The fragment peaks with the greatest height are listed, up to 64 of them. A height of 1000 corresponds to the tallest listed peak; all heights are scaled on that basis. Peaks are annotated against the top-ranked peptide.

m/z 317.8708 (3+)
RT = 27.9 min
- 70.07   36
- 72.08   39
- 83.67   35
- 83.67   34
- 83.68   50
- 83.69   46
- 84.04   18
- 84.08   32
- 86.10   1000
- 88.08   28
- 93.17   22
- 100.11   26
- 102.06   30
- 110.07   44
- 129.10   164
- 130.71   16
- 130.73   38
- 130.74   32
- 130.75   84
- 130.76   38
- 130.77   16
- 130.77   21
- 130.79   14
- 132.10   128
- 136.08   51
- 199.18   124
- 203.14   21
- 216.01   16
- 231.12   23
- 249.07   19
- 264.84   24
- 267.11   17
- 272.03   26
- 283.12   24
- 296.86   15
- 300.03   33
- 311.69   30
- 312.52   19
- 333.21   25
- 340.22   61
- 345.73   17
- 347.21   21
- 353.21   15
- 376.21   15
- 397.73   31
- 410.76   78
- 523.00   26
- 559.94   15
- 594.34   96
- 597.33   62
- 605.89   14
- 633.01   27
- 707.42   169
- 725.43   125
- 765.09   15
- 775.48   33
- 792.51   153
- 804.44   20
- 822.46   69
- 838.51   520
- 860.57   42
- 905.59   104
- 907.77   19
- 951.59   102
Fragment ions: 84.04 immonium E-H2O, 84.08 immonium K-NH3, 86.10 immonium L/I, 102.06 immonium E, 110.07 immonium H, 132.10 y1, 199.18 a2, 203.14 y2, 267.11 internal HE, 410.76 b7^2, 597.33 y5, 707.42 y6-H2O, 725.43 y6, 838.51 y7, 951.59 precursor
Proposed sequence: LLKKHEAL, probability 55% or LLKHTNLL, probability 45%
The fragments do not clearly separate these candidates.
Precursor neutral mass: 950.591 Da

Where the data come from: Derived from Homo sapiens. Protease digestion: not performed. MS/MS acquired on orbitrap.